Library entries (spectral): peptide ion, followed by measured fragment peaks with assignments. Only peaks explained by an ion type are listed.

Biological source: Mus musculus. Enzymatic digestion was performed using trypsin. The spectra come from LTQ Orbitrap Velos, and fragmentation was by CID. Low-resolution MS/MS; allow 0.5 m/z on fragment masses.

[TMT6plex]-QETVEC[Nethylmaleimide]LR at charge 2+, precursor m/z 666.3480
314.16  11% <y_4-H2O++>, 330.30  6% <a_1+>, 358.24  19% <b_1+>, 459.28  8% <a_2+>, 487.24  28% <b_2+>, 499.30  10% <y_3-NH3+>, 516.16  60% <y_3+>, 517.12  3% <y_3+ isotope>, 570.27  5% <b_3-H2O+>, 588.33  18% <b_3+>,
628.25  6% <y_4-NH3+>, 657.54  42% <p-H2O++>, 687.39  25% <b_4+>, 744.49  12% <y_5+>, 816.40  100% <b_5+>, 817.30  9% <b_5+ isotope>, 827.32  3% <y_6-H2O+>, 845.36  42% <y_6+>, 846.22  3% <y_6+ isotope>, 956.35  7% <y_7-H2O+>,
974.40  31% <y_7+>, 975.43  3% <y_7+ isotope>, 1016.44  4% <a_6+>, 1044.44  43% <b_6+>, 1045.46  4% <b_6+ isotope>, 1129.57  4% <a_7+>, 1157.47  27% <b_7+>, 1158.49  6% <b_7+ isotope>
Certainty: almost certain, 99%

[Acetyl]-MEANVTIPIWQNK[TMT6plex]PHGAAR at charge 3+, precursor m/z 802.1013
303.18  4% <b_2+>, 488.17  6% <b_4+>, 489.18  2% <b_4+ isotope>, 587.26  20% <b_5+>, 588.26  5% <b_5+ isotope>, 608.29  8% <y_6+>, 609.44  3% <y_6+ isotope>, 670.36  7% <b_6-H2O+>, 688.24  4% <b_6+>, 689.31  2% <b_6+ isotope>,
697.64  14% <y_10++>, 783.28  10% <b_7-H2O+>, 859.29  27% <y_13++>, 909.84  100% <y_14++>, 959.34  18% <y_15++>, 965.61  2% <y_7+>, 1016.38  24% <y_16++ or b_15++>, 1051.88  9% <y_17++>
Certainty: almost certain, 99%

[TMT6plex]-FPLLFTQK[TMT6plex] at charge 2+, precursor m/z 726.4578
349.11  12% <a_1+>, 376.35  24% <y_1+>, 377.18  33% <b_1+>, 378.00  9% <b_1+ isotope>, 587.46  17% <b_3+>, 605.44  21% <y_3+>, 700.55  17% <b_4+>, 717.61  26% <p-H2O++>, 752.39  16% <y_4+>, 847.52  12% <b_5+>,
865.50  20% <y_5+>, 948.48  12% <b_6+>, 978.67  8% <y_6+>, 1075.55  100% <y_7+>
Certainty: almost certain, 99%

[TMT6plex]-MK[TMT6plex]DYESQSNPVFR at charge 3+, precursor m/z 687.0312
417.37  100% <b_3++>, 499.08  13% <b_4++>, 518.26  14% <y_4+>, 563.60  35% <b_5++>, 607.26  26% <b_6++>, 714.61  16% <b_8++>, 719.40  26% <y_6+>, 771.78  58% <b_9++>, 869.62  24% <b_11++>, 934.44  13% <y_8+>,
943.04  45% <b_12++>, 1226.44  18% <y_10+>
Certainty: almost certain, 99%

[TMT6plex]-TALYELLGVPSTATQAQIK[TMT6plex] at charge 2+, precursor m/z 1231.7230
376.29  2% <y_1+>, 489.40  1% <y_2+>, 515.43  3% <b_3+>, 617.43  2% <y_3+>, 678.40  5% <b_4+>, 688.60  3% <y_4+>, 689.47  2% <y_4+ isotope>, 807.47  10% <b_5+>, 808.33  6% <b_5+ isotope>, 917.62  3% <y_6+>,
918.47  2% <y_6+ isotope>, 920.57  15% <b_6+>, 988.56  3% <y_7+>, 989.55  1% <y_7+ isotope>, 1033.53  26% <b_7+>, 1034.59  22% <b_7+ isotope>, 1090.60  31% <b_8+>, 1091.59  22% <b_8+ isotope>, 1161.63  9% <a_9+>, 1189.64  70% <b_9+>,
1255.76  2% <y_10-H2O+>, 1256.64  3% <y_10-NH3+>, 1257.51  2% <y_10-NH3+ isotope>, 1273.64  100% <y_10+>, 1372.79  5% <y_11+>, 1373.80  6% <b_11+>, 1429.80  21% <y_12+>, 1542.82  7% <y_13+>
Certainty: almost certain, 99%

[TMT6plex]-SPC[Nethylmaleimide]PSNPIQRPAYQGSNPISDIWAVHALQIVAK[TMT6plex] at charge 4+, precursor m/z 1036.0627
376.13  33% <y_1+>, 546.30  26% <y_3+>, 787.47  27% <y_5+>, 900.44  65% <y_6+>, 901.46  25% <y_6+ isotope>, 955.31  26% <y_24+++>, 971.55  82% <y_7+>, 986.58  28% <y_16-H2O++>, 1057.75  100% <b_26+++>, 1076.44  66% <b_17++>,
1108.55  38% <y_8+>, 1119.04  96% <b_28+++>, 1124.71  26% <y_19++>, 1161.68  94% <b_29+++>, 1181.51  31% <b_19++>, 1188.97  41% <y_20++>, 1199.39  73% <b_30+++>, 1232.28  32% <b_31+++>, 1282.41  69% <b_21++>, 1339.59  46% <b_22++>,
1467.90  40% <b_24++>, 1516.96  57% <b_25++>
Certainty: almost certain, 99%